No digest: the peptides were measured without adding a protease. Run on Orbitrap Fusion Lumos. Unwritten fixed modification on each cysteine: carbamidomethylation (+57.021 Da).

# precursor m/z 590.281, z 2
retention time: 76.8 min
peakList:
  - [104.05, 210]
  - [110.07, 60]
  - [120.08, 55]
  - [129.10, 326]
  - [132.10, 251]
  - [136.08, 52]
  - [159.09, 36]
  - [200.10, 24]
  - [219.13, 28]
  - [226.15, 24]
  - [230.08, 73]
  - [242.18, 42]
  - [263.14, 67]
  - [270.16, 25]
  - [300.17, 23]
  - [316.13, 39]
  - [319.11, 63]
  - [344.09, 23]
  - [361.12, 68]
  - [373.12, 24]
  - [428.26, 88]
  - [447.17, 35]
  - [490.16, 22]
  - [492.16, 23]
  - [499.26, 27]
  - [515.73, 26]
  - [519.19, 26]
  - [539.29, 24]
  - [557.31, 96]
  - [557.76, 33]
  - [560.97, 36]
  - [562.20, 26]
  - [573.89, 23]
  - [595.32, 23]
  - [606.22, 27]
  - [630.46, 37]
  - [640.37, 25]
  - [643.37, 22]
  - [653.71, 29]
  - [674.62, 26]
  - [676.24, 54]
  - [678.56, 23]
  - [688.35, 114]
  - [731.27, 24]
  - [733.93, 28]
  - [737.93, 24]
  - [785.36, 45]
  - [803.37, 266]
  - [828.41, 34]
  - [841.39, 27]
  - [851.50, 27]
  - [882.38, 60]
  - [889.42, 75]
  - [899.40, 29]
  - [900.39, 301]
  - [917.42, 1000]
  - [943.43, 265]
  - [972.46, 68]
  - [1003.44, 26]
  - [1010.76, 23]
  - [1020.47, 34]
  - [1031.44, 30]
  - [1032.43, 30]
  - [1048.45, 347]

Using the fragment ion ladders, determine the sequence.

With a charge of 2+, the precursor at m/z 590.281 amounts to 1178.547 Da as a neutral molecule.

b ladder, read from the N-terminal end, beginning with a proton (1.007):
b2 242.18: +241.17 = a gap that could be K + L/I
b3 428.26: +186.08 = W
b4 557.31: +129.05 = E
b5 688.35: +131.04 = M
b6 803.37: +115.02 = D
b7 917.42: +114.05 = N
b8 1048.45: +131.03 = M
MH+ minus water minus the last b ion: 113.09 = L/I

So far the sequence reads (241.17 Da)WEMDNML, with masses in place of the unread parts. Leu and Ile weigh the same, so both are written L.

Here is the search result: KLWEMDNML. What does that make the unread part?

KL weighs 241.179, for the gap of 241.17.
Total: 1178.546 Da calculated, 1178.547 Da from the precursor.

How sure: 0.99
What each peak is:
y1 132.10
y2 263.14
b2 242.18
b3 428.26
b4 557.31
b5 688.35
b6 803.37
b7 917.42
b8 1048.45
y5-NH3 606.22
b4-H2O 539.29
b6-H2O 785.36
b7-H2O 899.40
b7-NH3 900.39
b8-NH3 1031.44
b8-H2O++ 515.73
a7 889.42
a8 1020.47
internal DN 230.08
internal LW 300.17
internal WE 316.13
internal MDN 361.12
internal WEM 447.17
internal EMDN 490.16
internal MDNM 492.16
internal WEMD 562.20
Imm-M 104.05
Imm-W 159.09